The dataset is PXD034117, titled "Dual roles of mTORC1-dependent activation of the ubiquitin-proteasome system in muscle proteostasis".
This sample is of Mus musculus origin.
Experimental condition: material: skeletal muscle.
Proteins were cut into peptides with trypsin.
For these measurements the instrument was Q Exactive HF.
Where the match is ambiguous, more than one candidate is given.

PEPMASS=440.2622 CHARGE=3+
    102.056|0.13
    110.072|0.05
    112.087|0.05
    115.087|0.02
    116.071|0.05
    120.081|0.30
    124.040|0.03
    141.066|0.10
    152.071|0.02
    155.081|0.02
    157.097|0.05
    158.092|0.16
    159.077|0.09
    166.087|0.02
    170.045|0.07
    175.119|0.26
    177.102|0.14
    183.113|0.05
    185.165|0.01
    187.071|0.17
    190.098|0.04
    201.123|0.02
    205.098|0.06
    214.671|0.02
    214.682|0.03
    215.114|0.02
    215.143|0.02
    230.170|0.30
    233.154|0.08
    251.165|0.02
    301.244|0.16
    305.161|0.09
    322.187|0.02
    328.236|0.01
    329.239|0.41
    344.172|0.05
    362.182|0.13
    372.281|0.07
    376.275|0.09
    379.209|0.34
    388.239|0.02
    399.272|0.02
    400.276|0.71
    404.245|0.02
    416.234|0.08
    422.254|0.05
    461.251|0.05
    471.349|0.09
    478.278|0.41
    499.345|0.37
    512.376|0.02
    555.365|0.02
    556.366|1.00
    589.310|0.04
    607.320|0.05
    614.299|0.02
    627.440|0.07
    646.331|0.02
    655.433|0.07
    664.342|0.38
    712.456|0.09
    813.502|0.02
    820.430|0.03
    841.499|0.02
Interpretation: [TMT6plex]-VAVGVGEVGFR
Match probability: 99%
Modified residues: a TMT 6/10/11-plex tag on the N-terminus
Theoretical neutral mass: 1317.7608 Da
Mass error: +3.0 ppm
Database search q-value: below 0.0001
Protein match: Periaxin (Prx, O55103)
Organism: Mus musculus
Order taken from the database: none
Annotation: 175.119 = y1, 322.187 = y2, 379.209 = y3, 478.278 = y4, 607.320 = y5, 664.342 = y6, 820.430 = y8, 329.239 = b1, 400.276 = b2, 499.345 = b3, 556.366 = b4, 655.433 = b5, 712.456 = b6, 841.499 = b7, 158.092 = y1-NH3, 305.161 = y2-NH3, 362.182 = y3-NH3, 461.251 = y4-NH3, 589.310 = y5-H2O, 646.331 = y6-H2O, 301.244 = a1, 372.281 = a2, 471.349 = a3, 627.440 = a5, 813.502 = a7, 157.097 = int. VG, 159.077 = int. GE-CO, 177.102 = int. GF-CO, 187.071 = int. GE, 205.098 = int. GF, 102.056 = E immonium, 112.087 = R-NH3 immonium, 120.081 = F immonium, 230.170 = tag ion